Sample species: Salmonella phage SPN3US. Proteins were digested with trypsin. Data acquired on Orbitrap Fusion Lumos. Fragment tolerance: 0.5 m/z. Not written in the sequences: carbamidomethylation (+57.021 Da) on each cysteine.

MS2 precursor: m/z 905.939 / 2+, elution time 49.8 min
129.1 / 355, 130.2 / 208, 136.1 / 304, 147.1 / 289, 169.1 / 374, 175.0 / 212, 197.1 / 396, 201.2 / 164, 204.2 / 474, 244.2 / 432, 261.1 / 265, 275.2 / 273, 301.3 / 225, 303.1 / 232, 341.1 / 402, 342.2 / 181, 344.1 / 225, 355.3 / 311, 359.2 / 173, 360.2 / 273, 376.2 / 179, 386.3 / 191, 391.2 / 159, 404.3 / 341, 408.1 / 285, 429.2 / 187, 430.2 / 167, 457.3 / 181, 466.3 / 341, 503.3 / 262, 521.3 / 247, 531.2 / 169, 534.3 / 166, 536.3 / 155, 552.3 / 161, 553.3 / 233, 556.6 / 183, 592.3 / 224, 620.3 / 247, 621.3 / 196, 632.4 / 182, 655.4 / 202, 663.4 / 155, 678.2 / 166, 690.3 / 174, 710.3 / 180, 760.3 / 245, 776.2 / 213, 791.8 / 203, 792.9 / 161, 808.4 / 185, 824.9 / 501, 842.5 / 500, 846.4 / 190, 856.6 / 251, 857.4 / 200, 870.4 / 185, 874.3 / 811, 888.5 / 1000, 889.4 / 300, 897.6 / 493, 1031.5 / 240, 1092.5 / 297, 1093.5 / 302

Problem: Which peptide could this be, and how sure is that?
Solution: VPYM[+15.9949]LVCGDKEVEAGK
Estimated probability: 99%

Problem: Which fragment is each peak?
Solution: 204.2 (y2); 197.1 (b2); 169.1 (a2); 129.1 (y1-H2O); 404.3 (y4); 136.1 (imm Y); 1092.5 (y10); 147.1 (y1); 275.2 (y3); 360.2 (b3); 503.3 (y5); 856.6 (y15 2+); 620.3 (b5); 760.3 (y7); 592.3 (a5); 386.3 (y4-H2O); 632.4 (y6)

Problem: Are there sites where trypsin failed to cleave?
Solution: 1 missed, following K10.